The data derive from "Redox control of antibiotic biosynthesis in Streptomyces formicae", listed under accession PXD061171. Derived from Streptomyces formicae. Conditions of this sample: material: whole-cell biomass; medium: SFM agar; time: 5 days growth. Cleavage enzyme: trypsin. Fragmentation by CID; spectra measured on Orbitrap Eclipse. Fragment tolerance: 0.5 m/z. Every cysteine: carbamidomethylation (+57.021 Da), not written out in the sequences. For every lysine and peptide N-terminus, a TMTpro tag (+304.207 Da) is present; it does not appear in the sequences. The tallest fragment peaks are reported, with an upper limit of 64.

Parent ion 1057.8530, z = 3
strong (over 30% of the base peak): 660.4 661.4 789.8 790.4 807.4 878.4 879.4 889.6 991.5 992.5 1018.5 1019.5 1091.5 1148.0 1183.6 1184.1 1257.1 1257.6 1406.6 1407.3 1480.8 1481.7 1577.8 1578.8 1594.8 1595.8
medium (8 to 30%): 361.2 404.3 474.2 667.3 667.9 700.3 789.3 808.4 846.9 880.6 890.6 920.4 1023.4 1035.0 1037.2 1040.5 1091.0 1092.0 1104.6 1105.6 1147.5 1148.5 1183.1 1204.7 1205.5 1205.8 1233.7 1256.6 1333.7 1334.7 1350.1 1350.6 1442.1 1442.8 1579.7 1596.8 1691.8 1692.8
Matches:
* VTGVEVEGEEFNPSCELLAM[Oxidation]WLADR, good
Elemental formula: C132[13C]7H216N32[15N]2O46S2 | Calculated monoisotopic mass: 3170.5225 Da | Precursor error: +4.6 ppm | Share of listed intensity explained: 69% | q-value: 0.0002 | Taxon: Streptomyces formicae | Precursor neutral mass: 3170.537 Da | Order not fixed by the main ion series: T2-E5, G8-E9, F11-N12, P13-C15, D24-R25
Interpreted peaks: 361.2 -> y3, 404.3 -> b1, 474.2 -> y4, 660.4 -> y5, 667.3 -> b10++, 789.8 -> y13++, 790.4 -> b5, 807.4 -> y6, 808.4 -> y6 M+1, 878.4 -> y7, 879.4 -> y7 M+1, 889.6 -> b6, 890.6 -> b6 M+1, 920.4 -> y15++, 991.5 -> y8, 992.5 -> y8 M+1, 1018.5 -> b7, 1019.5 -> b7 M+1, 1091.5 -> b17++, 1104.6 -> y9, 1105.6 -> y9 M+1, 1148.0 -> b18++, 1204.7 -> b9, 1233.7 -> y10, 1257.1 -> b20++, 1333.7 -> b10, 1334.7 -> b10 M+1, 1350.1 -> b21++, 1406.6 -> b22++, 1442.1 -> b23++, 1480.8 -> b11 or y12, 1577.8 -> y13, 1578.8 -> y13 M+1, 1594.8 -> b12, 1595.8 -> b12 M+1, 1691.8 -> y14 or b13